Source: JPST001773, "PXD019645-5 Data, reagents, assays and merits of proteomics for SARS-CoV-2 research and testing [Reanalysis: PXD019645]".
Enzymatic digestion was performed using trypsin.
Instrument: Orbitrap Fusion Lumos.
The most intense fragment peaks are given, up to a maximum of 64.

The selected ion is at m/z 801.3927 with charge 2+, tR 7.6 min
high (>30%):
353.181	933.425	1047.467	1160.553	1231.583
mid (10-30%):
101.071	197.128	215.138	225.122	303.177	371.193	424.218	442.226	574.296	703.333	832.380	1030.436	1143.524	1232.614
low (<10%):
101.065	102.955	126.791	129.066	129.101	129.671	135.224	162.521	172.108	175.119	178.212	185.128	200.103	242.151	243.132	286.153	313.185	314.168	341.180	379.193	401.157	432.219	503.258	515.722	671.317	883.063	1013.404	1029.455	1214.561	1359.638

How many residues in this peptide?
A total of 14 residues.

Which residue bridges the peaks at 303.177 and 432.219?
A difference of 129.042 is observed; it matches glutamate (E), residue mass 129.043.

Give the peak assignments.
175.12 -> y1 +R, 303.18 -> y2 +Q, 432.22 -> y3 +E, 503.26 -> y4 +A, 574.30 -> y5 +A, 703.33 -> y6 +E, 832.38 -> y7 +E, 933.43 -> y8 +T, 1047.47 -> y9 +N, 1160.55 -> y10 +L, 1231.58 -> y11 +A, 1359.64 -> y12 +Q, 243.13 -> b2 +EL, 371.19 -> b3 +Q, 442.23 -> b4 +A, 286.15 -> y2-NH3, 1029.46 -> y9-H2O, 1030.44 -> y9-NH3, 515.72 -> y9-NH3 2+, 1143.52 -> y10-NH3, 1214.56 -> y11-NH3, 671.32 -> y12-H2O 2+, 225.12 -> b2-H2O, 353.18 -> b3-H2O, 424.22 -> b4-H2O, 215.14 -> a2, 172.11 -> int QA-CO, 185.13 -> int AL, 200.10 -> int QA, 242.15 -> int LQ, 313.19 -> int LQA, 101.07 -> Imm-Q

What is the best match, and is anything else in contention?
ELQALNTEEAAEQR (confidence 99%)

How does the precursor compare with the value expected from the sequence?
The m/z calculates to 801.3919, so the error is +1.0 ppm.

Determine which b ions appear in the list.
b2, b3 and b4.

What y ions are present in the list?
y1, y2, y3, y4, y5, y6, y7, y8, y9, y10, y11 and y12.